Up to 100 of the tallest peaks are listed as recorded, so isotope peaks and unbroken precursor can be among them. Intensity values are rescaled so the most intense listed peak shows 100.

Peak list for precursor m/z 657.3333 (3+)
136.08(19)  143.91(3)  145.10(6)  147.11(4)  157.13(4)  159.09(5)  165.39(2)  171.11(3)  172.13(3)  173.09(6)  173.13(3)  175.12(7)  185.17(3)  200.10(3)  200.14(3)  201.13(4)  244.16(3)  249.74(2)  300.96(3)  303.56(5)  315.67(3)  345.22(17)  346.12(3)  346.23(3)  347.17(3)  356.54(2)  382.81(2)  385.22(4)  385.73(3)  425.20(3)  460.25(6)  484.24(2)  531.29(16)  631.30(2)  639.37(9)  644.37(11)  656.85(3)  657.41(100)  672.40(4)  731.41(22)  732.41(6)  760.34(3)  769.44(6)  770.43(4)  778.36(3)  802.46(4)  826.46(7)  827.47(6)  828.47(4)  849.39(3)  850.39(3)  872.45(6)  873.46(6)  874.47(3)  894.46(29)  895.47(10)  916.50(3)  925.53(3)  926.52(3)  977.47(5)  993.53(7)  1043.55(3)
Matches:
  TALSEEFAQVYSLADGIR	99%
Modified residues: none
Chemical formula: C87H136N22O30
Monoisotopic mass: 1968.9793 Da
Precursor mass error: -0.6 ppm
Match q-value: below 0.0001
Source protein: Zinc finger ZZ-type and EF-hand domain containing 1 (ZZEF1, A0AAA9TUR4)
Position in protein: 1366-1383
Organism: Bos taurus
Neutral mass: 1968.978 Da
Peak annotations:
175.12 y1
345.22 y3
460.25 y4
531.29 y5
644.37 y6
731.41 y7
894.46 y8
993.53 y9
173.09 b2
778.36 b7
849.39 b8
484.24 b5-H2O
760.34 b7-H2O
145.10 a2
171.11 int(GI)
200.10 int(AQ)
347.17 int(FAQ)
136.08 Y immonium
732.41 y7 M+1
850.39 b8 M+1
895.47 y8 M+1

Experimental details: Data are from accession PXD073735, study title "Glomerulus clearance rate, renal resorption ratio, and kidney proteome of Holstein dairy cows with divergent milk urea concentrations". Sample species: Bos taurus. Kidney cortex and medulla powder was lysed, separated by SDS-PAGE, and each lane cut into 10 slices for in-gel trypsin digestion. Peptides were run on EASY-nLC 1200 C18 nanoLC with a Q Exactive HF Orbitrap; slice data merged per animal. The sample: strain: German Holstein; material: kidney cortex and medulla; medium: total mixed ration, 15% crude protein. Protein digestion was performed with trypsin. Source instrument: Q Exactive HF.